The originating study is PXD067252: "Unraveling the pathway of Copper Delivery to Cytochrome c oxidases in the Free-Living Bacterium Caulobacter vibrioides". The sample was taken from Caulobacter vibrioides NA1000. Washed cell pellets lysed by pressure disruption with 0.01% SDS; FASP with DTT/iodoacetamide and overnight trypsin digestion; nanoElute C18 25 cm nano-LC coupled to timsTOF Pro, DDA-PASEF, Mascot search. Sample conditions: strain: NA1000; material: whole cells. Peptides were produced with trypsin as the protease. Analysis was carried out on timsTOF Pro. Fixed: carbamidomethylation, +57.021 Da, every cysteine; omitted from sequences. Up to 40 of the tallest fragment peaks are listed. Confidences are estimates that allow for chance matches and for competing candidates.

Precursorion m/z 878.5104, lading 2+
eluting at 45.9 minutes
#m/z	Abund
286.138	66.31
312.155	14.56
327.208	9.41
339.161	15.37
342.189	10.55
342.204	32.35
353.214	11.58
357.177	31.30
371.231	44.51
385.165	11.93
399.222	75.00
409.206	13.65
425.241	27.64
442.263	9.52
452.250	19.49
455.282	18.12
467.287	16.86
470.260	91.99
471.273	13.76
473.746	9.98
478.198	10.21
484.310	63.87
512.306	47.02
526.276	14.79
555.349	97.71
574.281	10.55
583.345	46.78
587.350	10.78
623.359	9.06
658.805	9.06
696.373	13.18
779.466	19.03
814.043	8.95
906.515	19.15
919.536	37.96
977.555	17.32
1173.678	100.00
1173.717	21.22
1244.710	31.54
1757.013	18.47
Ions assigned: 526.276 y_4, 696.373 y_6 +GI, 906.515 y_8 +PI, 977.555 y_9 +A, 1173.678 y_11 +PV, 1244.710 y_12 +A, 286.138 b_3 +LGD, 399.222 b_4 +L, 512.306 b_5 +I, 583.345 b_6 +A, 779.466 b_8 +PV, 371.231 a_4, 484.310 a_5, 555.349 a_6, 342.204 int DLI
What it could be: {"LGDLIAPVAPIGIFFGR": "99%"}
Modifications: none
Calculated monoisotopic mass: 1755.0083 Da
Mass error: -1.2 ppm
Share of listed intensity explained: 60%
Cleavages seen: 8 of 16
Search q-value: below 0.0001
Measured neutral mass: 1755.006 Da
Stretches of unproven order: L1-D3, P7-V8, P10-I11, G12-I13, F14-R17